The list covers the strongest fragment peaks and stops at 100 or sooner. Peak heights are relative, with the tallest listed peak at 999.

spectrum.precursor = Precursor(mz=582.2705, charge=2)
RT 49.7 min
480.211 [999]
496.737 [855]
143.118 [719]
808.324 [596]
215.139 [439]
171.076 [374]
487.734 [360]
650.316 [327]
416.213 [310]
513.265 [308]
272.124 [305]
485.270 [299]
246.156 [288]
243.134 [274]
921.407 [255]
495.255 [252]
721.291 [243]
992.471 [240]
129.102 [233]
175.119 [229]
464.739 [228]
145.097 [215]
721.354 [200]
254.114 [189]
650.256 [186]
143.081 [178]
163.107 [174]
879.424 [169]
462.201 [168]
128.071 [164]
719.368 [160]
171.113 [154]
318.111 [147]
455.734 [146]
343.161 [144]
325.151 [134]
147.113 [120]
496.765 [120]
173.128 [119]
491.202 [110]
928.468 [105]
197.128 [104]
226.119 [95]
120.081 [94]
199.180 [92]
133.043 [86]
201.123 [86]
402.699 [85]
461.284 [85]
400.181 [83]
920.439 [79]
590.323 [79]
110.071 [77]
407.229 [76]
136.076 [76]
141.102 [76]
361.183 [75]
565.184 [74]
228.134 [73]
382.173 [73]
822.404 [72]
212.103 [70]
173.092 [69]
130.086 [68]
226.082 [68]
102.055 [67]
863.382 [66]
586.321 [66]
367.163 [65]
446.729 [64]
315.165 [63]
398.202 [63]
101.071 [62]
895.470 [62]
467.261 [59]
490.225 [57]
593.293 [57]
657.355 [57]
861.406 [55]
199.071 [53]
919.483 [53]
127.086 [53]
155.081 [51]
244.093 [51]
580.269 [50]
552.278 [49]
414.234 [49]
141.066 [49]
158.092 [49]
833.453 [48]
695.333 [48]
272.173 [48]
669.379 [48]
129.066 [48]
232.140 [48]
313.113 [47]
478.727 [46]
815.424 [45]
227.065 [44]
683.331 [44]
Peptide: ELLSAC(+57.02)EDAR
Conf.: 99%
Formula: C46H78N14O19S | Share of listed intensity explained: 19% | Backbone bonds with an ion: 8 of 9 | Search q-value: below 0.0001 | Taxon: Homo sapiens | Precursor neutral mass: 1162.526 Da
Assigned peaks: 102.055 (a1); 133.043 (imm. C(cam)); 158.092 (y1-NH3); 175.119 (y1); 215.139 (a2); 243.134 (b2); 246.156 (y2); 361.183 (y3); 490.225 (y4); 650.256 (y5); 721.291 (y6); 808.324 (y7); 921.407 (y8)

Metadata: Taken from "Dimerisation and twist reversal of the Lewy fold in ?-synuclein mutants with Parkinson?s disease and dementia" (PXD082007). In terms of species, the sample is from Homo sapiens. Conditions of this sample: material: brain; extract: sarkosyl-insoluble fraction; clinical group: Parkinson's disease; method: label-free LC-MS/MS, Q Exactive Plus. Cleaved with trypsin. Which fragmentation method? HCD.